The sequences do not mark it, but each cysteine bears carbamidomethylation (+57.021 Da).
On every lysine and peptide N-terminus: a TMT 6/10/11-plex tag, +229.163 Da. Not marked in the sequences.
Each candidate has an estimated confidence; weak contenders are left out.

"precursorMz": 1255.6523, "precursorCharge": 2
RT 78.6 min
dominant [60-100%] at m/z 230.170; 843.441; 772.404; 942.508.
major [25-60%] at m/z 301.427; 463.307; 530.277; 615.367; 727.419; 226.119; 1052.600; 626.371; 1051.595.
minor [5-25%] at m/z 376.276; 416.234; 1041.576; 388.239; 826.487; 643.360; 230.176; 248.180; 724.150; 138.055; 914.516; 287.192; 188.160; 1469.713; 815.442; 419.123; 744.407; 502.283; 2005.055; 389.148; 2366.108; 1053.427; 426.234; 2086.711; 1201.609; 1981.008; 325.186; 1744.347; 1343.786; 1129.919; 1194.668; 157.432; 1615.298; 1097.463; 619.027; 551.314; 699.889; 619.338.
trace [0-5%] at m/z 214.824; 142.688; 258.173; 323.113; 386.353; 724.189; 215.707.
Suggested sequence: GENLEAVVCEEPQVTYSK
Confidence: 99%
PTMs: only the fixed ones; Calculated monoisotopic mass: 2509.2776 Da; Precursor mass error: +5.0 ppm; Matched intensity: 79%; Bond coverage: 15 of 17; From protein: CD99 antigen-like protein 2 (Cd99l2, Q8BIF0); Protein positions: 204-221; Stretches of unproven order: P12-Q13
Matched peaks:
ion	m/z
int(PQ)	226.119
tag ion	230.170
b1	287.192
int(PQV)	325.186
y1	376.276
a2	388.239
int(VCE)	389.148
b2	416.234
int(CEE)	419.123
int(PQVT)	426.234
y2	463.307
a3	502.283
b3	530.277
a4	615.367
y3	626.371
b4	643.360
y4	727.419
a5	744.407
b5	772.404
a6	815.442
y5	826.487
b6	843.441
a7	914.516
b7	942.508
b8	1041.576
y7	1051.595
y7 13C	1052.600
b9	1201.609
y10	1469.713
y15	1981.008

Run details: Sample source (organism): Mus musculus. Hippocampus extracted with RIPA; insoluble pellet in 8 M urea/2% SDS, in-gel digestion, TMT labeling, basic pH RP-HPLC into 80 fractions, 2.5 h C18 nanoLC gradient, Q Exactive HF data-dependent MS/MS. Experimental condition: run type: fraction series; material: hippocampus; time: 12 months of age; extract: RIPA-insoluble fraction (8 M urea, 2% SDS); tmt mix: wild type and N40K transgenic; fraction: 28. Proteins were cut into peptides with trypsin. The instrument in this experiment was Q Exactive HF; ions were fragmented by HCD.